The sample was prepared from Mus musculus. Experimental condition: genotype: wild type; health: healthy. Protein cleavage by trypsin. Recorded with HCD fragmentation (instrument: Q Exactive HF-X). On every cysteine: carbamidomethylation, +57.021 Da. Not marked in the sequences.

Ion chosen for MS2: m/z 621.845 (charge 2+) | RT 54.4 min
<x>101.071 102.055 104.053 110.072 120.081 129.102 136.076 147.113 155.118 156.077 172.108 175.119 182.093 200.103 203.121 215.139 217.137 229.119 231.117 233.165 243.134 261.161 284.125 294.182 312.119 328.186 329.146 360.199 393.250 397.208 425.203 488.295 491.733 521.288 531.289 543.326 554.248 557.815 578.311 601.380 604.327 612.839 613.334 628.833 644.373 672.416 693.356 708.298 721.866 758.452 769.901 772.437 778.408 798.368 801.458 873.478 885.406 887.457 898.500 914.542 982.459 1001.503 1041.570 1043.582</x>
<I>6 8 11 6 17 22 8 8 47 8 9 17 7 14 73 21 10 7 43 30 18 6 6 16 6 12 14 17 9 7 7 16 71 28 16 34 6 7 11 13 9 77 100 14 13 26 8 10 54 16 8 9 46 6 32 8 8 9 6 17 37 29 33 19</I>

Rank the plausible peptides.
QAEIEALKGQR (firm)

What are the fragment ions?
101.071  a1
102.055  immonium E
172.108  a2
175.119  y1
182.093  b2-18
200.103  b2
312.119  b3-17
329.146  b3
360.199  y3
425.203  b4-17
488.295  y4
554.248  b5-17
557.815  y10(2+)
601.380  y5
612.839  parent-18(2+)
613.334  parent-17(2+)
672.416  y6
801.458  y7
914.542  y8
1043.582  y9